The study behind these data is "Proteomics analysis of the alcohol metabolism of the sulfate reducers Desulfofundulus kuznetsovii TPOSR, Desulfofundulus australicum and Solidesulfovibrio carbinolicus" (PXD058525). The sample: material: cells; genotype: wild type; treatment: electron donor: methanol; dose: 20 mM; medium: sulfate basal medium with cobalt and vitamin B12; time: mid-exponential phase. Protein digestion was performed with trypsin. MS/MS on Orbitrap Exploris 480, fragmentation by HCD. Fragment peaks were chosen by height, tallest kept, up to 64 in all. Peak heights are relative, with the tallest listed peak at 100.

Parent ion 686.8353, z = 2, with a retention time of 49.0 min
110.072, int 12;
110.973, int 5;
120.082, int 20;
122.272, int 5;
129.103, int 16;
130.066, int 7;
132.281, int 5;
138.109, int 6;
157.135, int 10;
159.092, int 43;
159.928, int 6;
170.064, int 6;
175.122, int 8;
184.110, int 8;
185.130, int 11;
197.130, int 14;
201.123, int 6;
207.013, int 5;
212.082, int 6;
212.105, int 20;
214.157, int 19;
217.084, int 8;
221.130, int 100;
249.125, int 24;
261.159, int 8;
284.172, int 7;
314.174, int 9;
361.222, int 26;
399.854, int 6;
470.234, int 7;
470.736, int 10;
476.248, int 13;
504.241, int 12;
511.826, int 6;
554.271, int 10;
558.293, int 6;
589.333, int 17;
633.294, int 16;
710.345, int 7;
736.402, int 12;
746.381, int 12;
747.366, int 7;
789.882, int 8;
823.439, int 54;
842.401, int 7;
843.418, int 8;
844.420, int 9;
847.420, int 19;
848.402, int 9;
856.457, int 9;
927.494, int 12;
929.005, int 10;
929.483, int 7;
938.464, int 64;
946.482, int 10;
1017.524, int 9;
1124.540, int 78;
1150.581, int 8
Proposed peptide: TFWDSFLDSVR
Match probability: 99%
Also possible: -
PTMs: none
Bonds covered: 8 of 10
From protein: Heterodisulfide reductase subunit C (C3Y92_00555, A0A4P6HL63)
Annotated peaks: 175.12 [y1], 361.22 [y3], 476.25 [y4], 589.33 [y5], 736.40 [y6], 823.44 [y7], 938.46 [y8], 1124.54 [y9], 249.13 [b2], 554.27 [y9-NH3^2+], 221.13 [a2], 120.08 [F immonium], 159.09 [W immonium]
Likely also present: LAELAATADALAVTLEGDANK (3+), giving 185.13 [b2], 261.16 [y2], 314.17 [b3], 504.24 [y5], 847.42 [y8], 1017.52 [y10]